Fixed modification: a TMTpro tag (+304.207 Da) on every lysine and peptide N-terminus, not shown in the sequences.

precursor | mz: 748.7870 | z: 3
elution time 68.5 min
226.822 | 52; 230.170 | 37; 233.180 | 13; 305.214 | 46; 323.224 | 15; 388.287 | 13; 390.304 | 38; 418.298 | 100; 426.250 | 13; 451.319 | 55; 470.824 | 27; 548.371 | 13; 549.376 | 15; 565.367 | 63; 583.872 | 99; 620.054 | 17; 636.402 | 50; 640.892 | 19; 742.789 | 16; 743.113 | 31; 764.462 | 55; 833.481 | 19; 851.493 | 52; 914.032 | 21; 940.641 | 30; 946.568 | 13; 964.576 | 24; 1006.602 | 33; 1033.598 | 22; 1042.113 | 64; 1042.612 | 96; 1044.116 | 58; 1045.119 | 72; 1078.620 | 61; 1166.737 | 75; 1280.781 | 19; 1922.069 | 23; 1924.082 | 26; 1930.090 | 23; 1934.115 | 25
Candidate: IFAQSLNPEGKK
Est. probability: 0.99
PTMs: only the fixed ones
Elemental formula: C84[13C]21H173N19[15N]6O27
Calculated mass: 2243.3459 Da
Error: -3.0 ppm
Protein: Isoleucine--tRNA ligase (ileS, Q6MKX0)
Taxon: Bdellovibrio bacteriovorus
Observed mass: 2243.339 Da
Stretches of unproven order: P8-E9, G10-K11
Annotation:
305.21	cleaved tag
390.30	a1
418.30	b1
451.32	y1
470.82	y3^2+
565.37	b2
583.87	y5^2+
636.40	b3
640.89	y6^2+
742.79	parent-H2O^3+
743.11	parent-NH3^3+
764.46	b4
833.48	b5-H2O
851.49	b5
914.03	y11^2+
940.64	y3
946.57	b6-H2O
964.58	b6
1078.62	b7
1166.74	y5
1280.78	y6

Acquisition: The sample comes from Bdellovibrio bacteriovorus HD100. Sample details: strain: HD100 and K-12 MG1655; material: cell pellet; genotype: wild type; medium: Ca/HEPES buffer. Proteins were cut into peptides with trypsin. The spectra were recorded on Orbitrap Fusion Lumos.